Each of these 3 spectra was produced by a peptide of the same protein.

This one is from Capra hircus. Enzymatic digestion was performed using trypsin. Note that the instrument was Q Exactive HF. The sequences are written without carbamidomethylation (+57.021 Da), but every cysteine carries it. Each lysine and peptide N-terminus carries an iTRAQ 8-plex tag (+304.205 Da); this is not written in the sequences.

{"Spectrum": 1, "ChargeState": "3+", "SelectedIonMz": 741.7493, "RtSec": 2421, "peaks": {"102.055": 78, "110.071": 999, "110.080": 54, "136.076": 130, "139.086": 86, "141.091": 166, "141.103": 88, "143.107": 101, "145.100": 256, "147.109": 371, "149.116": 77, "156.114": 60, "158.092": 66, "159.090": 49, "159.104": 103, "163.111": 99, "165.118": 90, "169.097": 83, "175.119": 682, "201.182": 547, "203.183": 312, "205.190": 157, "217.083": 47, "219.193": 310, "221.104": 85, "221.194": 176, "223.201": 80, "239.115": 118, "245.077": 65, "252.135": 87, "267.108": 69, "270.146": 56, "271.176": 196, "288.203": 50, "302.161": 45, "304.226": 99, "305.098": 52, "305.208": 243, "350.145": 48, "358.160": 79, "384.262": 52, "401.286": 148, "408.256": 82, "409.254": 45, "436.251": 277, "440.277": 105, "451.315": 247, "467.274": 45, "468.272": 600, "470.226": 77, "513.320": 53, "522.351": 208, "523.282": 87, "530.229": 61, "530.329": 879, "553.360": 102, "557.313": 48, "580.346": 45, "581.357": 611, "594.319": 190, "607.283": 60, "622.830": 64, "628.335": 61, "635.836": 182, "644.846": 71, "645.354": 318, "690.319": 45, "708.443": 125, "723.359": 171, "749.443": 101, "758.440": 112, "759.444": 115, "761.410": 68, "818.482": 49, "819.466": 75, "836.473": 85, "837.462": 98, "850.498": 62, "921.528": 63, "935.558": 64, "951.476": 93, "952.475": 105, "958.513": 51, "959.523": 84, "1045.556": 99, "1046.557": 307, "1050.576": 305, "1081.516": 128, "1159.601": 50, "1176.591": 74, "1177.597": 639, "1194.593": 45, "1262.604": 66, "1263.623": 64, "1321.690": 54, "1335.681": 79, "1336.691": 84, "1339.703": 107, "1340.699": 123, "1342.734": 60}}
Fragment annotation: y1 451.315 | y2 522.351 | y3 708.443 | y5 935.558 | b1 468.272 | b2 581.357 | b4 749.443 | b5 850.498 | b6 921.528 | b7 1050.576 | b8^2 594.319 | b9^2 644.846 | y4-H2O 818.482 | y4-NH3 819.466 | b9-H2O^2 635.836 | a1 440.277 | a2 553.360 | int(PAT-H2O) 252.135 | int(PAT) 270.146 | int(PATAE) 470.226 | int(PATAEH) 607.283 | immonium E 102.055 | immonium H 110.071 | immonium Y 136.076 | immonium W 159.090
Candidate: YIPATAEHTVQWAK
How sure: 99%
Alternative assignments: n/a

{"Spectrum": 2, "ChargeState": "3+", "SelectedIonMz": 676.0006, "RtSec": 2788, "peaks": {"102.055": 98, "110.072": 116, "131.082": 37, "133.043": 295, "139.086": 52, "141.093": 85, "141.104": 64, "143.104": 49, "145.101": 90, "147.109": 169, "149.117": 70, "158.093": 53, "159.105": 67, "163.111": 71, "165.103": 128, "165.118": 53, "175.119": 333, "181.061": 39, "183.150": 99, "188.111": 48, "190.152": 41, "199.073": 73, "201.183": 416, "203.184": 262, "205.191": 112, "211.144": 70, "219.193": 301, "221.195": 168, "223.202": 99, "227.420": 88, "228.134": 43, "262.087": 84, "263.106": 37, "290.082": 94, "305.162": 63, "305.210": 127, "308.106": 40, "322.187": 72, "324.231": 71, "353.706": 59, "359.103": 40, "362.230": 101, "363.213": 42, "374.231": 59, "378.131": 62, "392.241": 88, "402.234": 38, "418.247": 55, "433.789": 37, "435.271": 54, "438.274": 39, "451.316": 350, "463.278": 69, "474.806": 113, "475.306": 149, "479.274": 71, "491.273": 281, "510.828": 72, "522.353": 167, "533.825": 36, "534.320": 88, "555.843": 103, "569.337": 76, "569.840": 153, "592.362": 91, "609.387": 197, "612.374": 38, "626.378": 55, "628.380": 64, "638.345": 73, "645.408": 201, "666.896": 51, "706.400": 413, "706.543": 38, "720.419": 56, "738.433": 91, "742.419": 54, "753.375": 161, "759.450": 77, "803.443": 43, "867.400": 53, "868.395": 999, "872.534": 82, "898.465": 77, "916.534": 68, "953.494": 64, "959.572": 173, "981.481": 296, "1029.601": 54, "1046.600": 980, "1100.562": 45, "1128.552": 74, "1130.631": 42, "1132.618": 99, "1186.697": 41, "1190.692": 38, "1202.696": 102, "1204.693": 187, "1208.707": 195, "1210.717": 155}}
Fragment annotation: y1 451.316 | y2 522.353 | y3 609.387 | y4 738.433 | y5 898.465 | b1 362.230 | b2 491.273 | b3 638.345 | b4 753.375 | b5 868.395 | b6 981.481 | b7 1128.552 | y3-NH3 592.362 | y4-H2O 720.419 | a2 463.278 | a7 1100.562 | int(FDD) 378.131 | immonium E 102.055 | immonium C(cam) 133.043 | cleaved tag 305.210
Candidate: GEFDDLFCESAK
How sure: 99%
Alternative assignments: n/a
Probable second peptide in the scan: SSLNPILFR (2+, m/z 675.90): y1 175.119 | y2 322.187 | y3 435.271 | b2 479.274 | y5 645.408 | b4 706.400 | y6 759.450 | y7 872.534 | b6 916.534 | y8 959.572

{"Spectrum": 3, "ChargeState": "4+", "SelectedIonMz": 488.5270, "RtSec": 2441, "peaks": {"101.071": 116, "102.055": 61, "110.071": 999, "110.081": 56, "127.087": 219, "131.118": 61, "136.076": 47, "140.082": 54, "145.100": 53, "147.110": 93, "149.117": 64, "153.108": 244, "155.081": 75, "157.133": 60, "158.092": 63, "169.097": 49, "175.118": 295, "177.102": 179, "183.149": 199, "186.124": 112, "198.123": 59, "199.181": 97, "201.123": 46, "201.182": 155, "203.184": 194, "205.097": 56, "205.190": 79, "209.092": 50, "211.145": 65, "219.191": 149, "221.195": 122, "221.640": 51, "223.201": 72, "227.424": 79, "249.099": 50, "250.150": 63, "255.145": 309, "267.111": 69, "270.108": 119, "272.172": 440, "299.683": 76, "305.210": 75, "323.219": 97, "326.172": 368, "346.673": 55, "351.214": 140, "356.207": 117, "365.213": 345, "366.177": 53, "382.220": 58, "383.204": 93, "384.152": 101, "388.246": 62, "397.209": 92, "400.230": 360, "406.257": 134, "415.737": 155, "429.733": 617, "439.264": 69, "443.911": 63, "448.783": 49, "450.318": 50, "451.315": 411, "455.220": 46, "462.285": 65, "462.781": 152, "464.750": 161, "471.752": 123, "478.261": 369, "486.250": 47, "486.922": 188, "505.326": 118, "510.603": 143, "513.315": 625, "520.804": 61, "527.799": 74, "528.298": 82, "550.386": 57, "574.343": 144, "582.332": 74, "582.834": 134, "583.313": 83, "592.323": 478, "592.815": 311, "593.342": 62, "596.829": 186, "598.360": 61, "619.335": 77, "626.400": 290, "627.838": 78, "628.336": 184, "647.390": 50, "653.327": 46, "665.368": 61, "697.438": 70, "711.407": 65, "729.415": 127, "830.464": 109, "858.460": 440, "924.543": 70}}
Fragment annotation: y1 175.118 | y2 272.172 | y3 400.230 | y4 513.315 | y5 626.400 | y6 697.438 | b1 406.257 | b2 505.326 | b4 729.415 | b4^2 365.213 | b5 858.460 | b5^2 429.733 | b6^2 478.261 | b8^2 592.323 | b9^2 627.838 | y1-NH3 158.092 | y2-NH3 255.145 | y3-H2O 382.220 | y3-NH3 383.204 | b3-H2O 574.343 | b4-H2O 711.407 | b4-H2O^2 356.207 | b8-H2O^2 583.313 | a5 830.464 | int(PL-CO) 183.149 | int(PL) 211.145 | int(HE-H2O) 249.099 | int(HE) 267.111 | int(PLD) 326.172 | int(PLDA) 397.209 | immonium Q 101.071 | immonium E 102.055 | immonium H 110.071 | cleaved tag 305.210
Candidate: TVSHEPLDAALLQPR
How sure: 99%
Alternative assignments: n/a

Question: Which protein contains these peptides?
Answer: Ubiquitin like modifier activating enzyme 7 (UBA7, A0A452E718).

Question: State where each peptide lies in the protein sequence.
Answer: TVSHEPLDAALLQPR (261-275), YIPATAEHTVQWAK (602-615), GEFDDLFCESAK (616-627).

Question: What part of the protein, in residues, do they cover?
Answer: The covered part amounts to 41 of 1000 residues (4%).